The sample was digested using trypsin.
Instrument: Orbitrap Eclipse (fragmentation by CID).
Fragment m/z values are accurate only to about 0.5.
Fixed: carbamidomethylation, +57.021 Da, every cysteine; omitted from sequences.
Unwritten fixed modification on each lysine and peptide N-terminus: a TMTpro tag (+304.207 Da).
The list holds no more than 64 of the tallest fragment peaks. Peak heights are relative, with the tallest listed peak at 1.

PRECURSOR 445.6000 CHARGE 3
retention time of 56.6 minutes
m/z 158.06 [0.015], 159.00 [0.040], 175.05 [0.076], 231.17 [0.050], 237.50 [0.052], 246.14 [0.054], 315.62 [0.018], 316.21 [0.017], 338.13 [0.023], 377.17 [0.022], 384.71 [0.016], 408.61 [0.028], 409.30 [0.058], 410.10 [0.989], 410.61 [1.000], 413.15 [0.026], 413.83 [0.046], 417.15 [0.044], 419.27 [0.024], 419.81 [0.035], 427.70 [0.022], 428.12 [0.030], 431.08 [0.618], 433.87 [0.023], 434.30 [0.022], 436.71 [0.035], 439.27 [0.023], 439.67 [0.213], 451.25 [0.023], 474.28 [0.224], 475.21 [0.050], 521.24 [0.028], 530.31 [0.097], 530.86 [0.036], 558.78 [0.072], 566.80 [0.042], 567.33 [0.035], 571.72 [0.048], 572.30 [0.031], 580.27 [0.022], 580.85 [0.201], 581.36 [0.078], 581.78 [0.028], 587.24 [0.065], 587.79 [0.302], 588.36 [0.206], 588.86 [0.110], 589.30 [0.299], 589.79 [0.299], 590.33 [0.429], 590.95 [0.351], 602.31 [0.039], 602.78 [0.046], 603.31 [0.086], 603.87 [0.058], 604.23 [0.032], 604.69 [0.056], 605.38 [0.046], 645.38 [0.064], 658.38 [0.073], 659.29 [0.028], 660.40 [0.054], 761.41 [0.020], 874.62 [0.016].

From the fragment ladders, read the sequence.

The precursor m/z of 445.6000 at charge 3+ translates to a neutral mass of 1333.778 Da.

y ladder, starting at 19.018 for water plus a proton, read from the C-terminus:
y1 175.05: +156.03 = R
y3 377.17: +202.12 = maybe A + M, or D + S, or T + T; order not shown
y4 474.28: +97.11 = P
y5 660.40: +186.12 = W
y6 761.41: +101.01 = T
y7 874.62: +113.21 = L/I
Step from the last y ion to MH+: 460.17 = R with the terminal +304.21

These steps get as far as RLTWP[gap 202.12]R, leaving the gaps open. Read L as L or I.

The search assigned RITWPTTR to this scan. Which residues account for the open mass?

The gap of 202.12 is TT, calculated 202.095.
Calculated mass 1333.779 Da; observed 1333.778 Da.

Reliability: high
Fragment assignments: 159.00: immonium W; 175.05: y1; 377.17: y3; 431.08: b4(2+); 439.67: p-H2O(3+); 474.28: y4; 475.21: y4 13C; 530.31: b6(2+); 580.85: b7(2+); 660.40: y5; 761.41: y6; 874.62: y7